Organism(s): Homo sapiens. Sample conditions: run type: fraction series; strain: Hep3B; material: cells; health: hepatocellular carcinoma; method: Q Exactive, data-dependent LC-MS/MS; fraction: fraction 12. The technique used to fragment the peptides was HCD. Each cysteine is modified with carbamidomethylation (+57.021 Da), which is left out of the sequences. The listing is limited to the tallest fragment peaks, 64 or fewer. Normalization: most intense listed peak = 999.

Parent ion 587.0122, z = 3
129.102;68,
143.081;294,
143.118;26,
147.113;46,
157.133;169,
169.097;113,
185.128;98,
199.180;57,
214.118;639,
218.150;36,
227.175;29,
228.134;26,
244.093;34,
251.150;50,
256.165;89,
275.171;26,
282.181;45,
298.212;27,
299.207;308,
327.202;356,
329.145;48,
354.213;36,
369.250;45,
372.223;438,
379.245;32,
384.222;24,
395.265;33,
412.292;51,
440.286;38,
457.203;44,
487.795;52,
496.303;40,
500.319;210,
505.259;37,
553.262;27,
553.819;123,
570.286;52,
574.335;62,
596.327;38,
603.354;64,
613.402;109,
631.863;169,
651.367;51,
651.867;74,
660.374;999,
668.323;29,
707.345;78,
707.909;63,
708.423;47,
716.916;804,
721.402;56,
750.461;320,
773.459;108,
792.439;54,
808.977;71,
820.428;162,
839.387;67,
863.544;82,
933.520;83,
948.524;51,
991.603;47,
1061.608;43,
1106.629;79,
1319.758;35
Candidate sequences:
- AAAILGGVDQIHIKPGAK, high, 99%
PTMs: none | Monoisotopic mass: 1758.0152 Da | Bonds covered: 16 of 17 | Protein match: rRNA 2'-O-methyltransferase fibrillarin (FBL, P22087) | Location: 145-162 | Organism: Homo sapiens | Neutral mass: 1758.015 Da | Residues the ladder does not order: none
Annotated peaks: 129.102 is y1-H2O, 143.081 is b2, 147.113 is y1, 157.133 is int AI-CO, 185.128 is int AI, 199.180 is int IL-CO, 214.118 is b3, 218.150 is y2, 227.175 is int IL, 228.134 is int LGG, 244.093 is int DQ, 251.150 is int IH, 256.165 is int AAI, 275.171 is y3, 298.212 is int AIL, 299.207 is a4, 327.202 is b4, 329.145 is int GGVD, 354.213 is y4-H2O, 369.250 is int AAIL, 372.223 is y4, 379.245 is int HIK, 412.292 is a5, 440.286 is b5, 487.795 is y9-NH3++, 496.303 is y9++, 500.319 is y5, 553.819 is y10++, 603.354 is y11++, 613.402 is y6, 631.863 is y12++, 651.367 is y13-H2O++, 651.867 is y13-NH3++, 660.374 is y13++, 707.909 is y14-H2O++, 716.916 is y14++, 750.461 is y7, 773.459 is y15++, 808.977 is y16++, 863.544 is y8, 991.603 is y9, 1106.629 is y10